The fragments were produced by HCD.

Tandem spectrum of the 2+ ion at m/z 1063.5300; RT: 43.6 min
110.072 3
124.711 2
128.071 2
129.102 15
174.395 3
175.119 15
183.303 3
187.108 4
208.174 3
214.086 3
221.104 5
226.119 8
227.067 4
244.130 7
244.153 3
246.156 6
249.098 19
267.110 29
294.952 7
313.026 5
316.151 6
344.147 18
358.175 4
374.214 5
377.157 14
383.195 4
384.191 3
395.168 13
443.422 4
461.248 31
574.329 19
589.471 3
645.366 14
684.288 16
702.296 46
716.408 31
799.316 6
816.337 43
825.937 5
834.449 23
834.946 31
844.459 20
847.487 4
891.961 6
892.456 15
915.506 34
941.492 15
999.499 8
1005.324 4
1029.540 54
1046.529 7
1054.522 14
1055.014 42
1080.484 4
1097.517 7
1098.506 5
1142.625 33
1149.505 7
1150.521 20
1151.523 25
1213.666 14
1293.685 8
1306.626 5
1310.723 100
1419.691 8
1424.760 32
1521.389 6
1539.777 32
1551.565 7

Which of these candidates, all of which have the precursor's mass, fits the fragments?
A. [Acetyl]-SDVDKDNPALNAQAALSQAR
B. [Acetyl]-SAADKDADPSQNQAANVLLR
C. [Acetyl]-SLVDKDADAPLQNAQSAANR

Result: A, [Acetyl]-SDVDKDNPALNAQAALSQAR.

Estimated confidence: confident, 99%
Ion assignments: y1 = 175.119, b2-H2O = 227.067, DK internal = 244.130, y2 = 246.156, a3 = 316.151, b3 = 344.147, KDN internal = 358.175, y3 = 374.214, y4 = 461.248, y5 = 574.329, y6 = 645.366, b6-H2O = 684.288, b6 = 702.296, y7 = 716.408, b7-NH3 = 799.316, b7 = 816.337, y16-NH3^2 = 825.937, y16^2 = 834.449, y16^2 13C = 834.946, y8 = 844.459, y17^2 = 891.961, y9 = 915.506, y18^2 = 941.492, y10 = 1029.540, precursor-H2O^2 = 1054.522, precursor-NH3^2 = 1055.014, b10-NH3 = 1080.484, b10 = 1097.517, y11 = 1142.625, y12 = 1213.666, y13-NH3 = 1293.685, y13 = 1310.723, y14 = 1424.760, y15 = 1539.777